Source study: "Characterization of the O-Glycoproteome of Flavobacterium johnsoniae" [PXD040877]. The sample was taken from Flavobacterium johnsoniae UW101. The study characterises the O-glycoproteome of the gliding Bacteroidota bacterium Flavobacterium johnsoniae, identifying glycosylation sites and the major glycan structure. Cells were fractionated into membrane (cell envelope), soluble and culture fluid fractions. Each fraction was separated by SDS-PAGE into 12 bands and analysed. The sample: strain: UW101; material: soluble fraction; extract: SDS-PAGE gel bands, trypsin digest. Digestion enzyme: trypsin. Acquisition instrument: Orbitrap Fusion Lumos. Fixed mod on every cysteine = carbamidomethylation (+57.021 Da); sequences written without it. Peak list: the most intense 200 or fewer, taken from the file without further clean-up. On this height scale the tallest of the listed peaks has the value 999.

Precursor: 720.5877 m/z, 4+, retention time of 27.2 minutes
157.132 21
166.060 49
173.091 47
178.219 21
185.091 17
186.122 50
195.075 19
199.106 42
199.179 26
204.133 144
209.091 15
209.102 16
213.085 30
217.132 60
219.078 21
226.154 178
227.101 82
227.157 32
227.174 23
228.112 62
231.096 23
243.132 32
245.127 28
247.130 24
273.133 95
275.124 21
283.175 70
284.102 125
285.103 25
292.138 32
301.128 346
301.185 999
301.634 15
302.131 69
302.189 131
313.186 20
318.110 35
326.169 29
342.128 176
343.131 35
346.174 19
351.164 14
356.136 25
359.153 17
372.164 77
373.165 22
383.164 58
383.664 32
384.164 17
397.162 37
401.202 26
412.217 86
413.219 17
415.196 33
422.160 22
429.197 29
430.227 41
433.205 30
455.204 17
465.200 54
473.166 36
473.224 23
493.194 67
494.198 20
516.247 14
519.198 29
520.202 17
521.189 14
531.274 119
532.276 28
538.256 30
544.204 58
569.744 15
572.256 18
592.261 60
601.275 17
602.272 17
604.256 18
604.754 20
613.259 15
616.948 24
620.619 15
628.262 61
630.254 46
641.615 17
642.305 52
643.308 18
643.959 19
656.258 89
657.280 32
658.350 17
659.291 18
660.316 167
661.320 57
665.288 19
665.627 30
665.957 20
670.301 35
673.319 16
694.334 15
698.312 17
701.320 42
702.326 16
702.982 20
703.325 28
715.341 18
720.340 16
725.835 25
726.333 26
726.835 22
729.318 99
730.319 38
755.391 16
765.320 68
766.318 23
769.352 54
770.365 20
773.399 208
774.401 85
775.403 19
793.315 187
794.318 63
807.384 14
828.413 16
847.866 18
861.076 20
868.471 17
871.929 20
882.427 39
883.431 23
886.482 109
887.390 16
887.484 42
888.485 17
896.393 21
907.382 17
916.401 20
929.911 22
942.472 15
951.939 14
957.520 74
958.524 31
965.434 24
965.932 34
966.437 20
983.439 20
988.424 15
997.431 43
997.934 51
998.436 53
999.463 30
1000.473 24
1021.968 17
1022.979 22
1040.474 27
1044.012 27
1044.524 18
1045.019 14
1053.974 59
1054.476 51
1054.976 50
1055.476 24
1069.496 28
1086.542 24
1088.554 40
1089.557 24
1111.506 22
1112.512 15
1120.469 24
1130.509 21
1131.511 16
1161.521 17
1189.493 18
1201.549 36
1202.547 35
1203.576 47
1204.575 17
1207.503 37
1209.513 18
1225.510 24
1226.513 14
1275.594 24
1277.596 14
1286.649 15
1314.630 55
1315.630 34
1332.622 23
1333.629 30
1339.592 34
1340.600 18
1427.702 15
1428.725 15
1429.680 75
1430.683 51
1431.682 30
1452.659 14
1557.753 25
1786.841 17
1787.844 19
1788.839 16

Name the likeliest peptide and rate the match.
YHAM[Oxidation]HHPFTSPKPEDMALLETEPGK
Chance of being right: 0.99
Could also be: n/a

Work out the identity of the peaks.
185.09 -> internal SP; 186.12 -> y(2)-18; 199.11 -> internal PE-28; 199.18 -> internal LL-28; 204.13 -> y(2); 209.09 -> internal PE-18; 209.10 -> internal HA; 213.09 -> internal ET-18; 217.13 -> internal PF-28; 219.08 -> internal AM[Oxidation]; 226.15 -> internal PK; 227.10 -> internal PE; 227.16 -> internal PK iso1; 227.17 -> internal LL; 231.10 -> internal ET; 243.13 -> internal LE; 245.13 -> internal PF; 247.13 -> internal HH-28; 273.13 -> a(2); 275.12 -> internal HH; 283.18 -> y(3)-18; 301.13 -> b(2); 301.19 -> y(3); 302.13 -> b(2) iso1; 302.19 -> y(3) iso1; 313.19 -> internal SPK; 318.11 -> internal DMA; 342.13 -> internal PED; 343.13 -> internal PED iso1; 346.17 -> internal PFT; 356.14 -> internal HAM[Oxidation]; 372.16 -> b(3); 373.17 -> b(3) iso1; 397.16 -> b(6)(2+); 412.22 -> y(4)-18; 413.22 -> y(4)-18 iso1; 422.16 -> internal M[Oxidation]HH; 430.23 -> y(4); 433.21 -> internal PFTS; 455.20 -> b(4)-64; 473.17 -> internal PEDM; 473.22 -> internal LETE; 493.19 -> internal HAM[Oxidation]H; 494.20 -> internal HAM[Oxidation]H iso1; 519.20 -> b(4); 520.20 -> b(4) iso1; 531.27 -> y(5); 532.28 -> y(5) iso1; 544.20 -> internal PEDMA; 569.74 -> b(9)(2+); 592.26 -> b(5)-64; 604.26 -> b(10)-18(2+); 604.75 -> b(10)-18(2+) iso1; 613.26 -> b(10)(2+); 628.26 -> a(5); 641.62 -> b(16)(3+); 642.31 -> y(6)-18; 643.31 -> y(6)-18 iso1; 656.26 -> b(5); 658.35 -> internal PFTSPK; 660.32 -> y(6); 661.32 -> y(6) iso1; 665.29 -> b(17)(3+); 665.63 -> b(17)(3+) iso1; 665.96 -> b(17)(3+) iso2; 698.31 -> internal PKPEDM; 702.98 -> b(18)(3+); 715.34 -> y(13)(2+); 725.84 -> b(12)(2+); 726.33 -> b(12)(2+) iso1; 726.84 -> b(12)(2+) iso2; 729.32 -> b(6)-64; 730.32 -> b(6)-64 iso1; 755.39 -> y(7)-18; 765.32 -> a(6); 766.32 -> a(6) iso1; 773.40 -> y(7); 774.40 -> y(7) iso1; 775.40 -> y(7) iso2; 793.32 -> b(6); 794.32 -> b(6) iso1; 868.47 -> y(8)-18; 886.48 -> y(8); 887.39 -> b(15)-18(2+); 887.48 -> y(8) iso1; 888.49 -> y(8) iso2; 896.39 -> b(15)(2+); 957.52 -> y(9); 958.52 -> y(9) iso1; 988.42 -> b(17)-18(2+); 997.43 -> b(17)(2+); 997.93 -> b(17)(2+) iso1; 998.44 -> b(17)(2+) iso2; 1044.01 -> y(19)(2+); 1053.97 -> b(18)(2+); 1054.48 -> b(18)(2+) iso1; 1054.98 -> b(18)(2+) iso2; 1055.48 -> b(18)(2+) iso3; 1088.55 -> y(10); 1089.56 -> y(10) iso1; 1120.47 -> b(9)-18; 1161.52 -> b(10)-64; 1203.58 -> y(11); 1204.58 -> y(11) iso1; 1207.50 -> b(10)-18; 1225.51 -> b(10); 1226.51 -> b(10) iso1; 1332.62 -> y(12); 1333.63 -> y(12) iso1; 1429.68 -> y(13); 1430.68 -> y(13) iso1; 1431.68 -> y(13) iso2

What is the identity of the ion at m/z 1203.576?
m/z 1203.576 is assigned as y(11), that is, the last 11 residues (DMALLETEPGK), charge 1+.

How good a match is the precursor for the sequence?
That is an error of -7.0 ppm, since the calculated m/z is 720.5927.

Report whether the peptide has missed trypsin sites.
No missed cleavages.

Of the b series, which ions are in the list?
b2, b3, b4, b5, b6, b9, b10, b12, b15, b16, b17 and b18.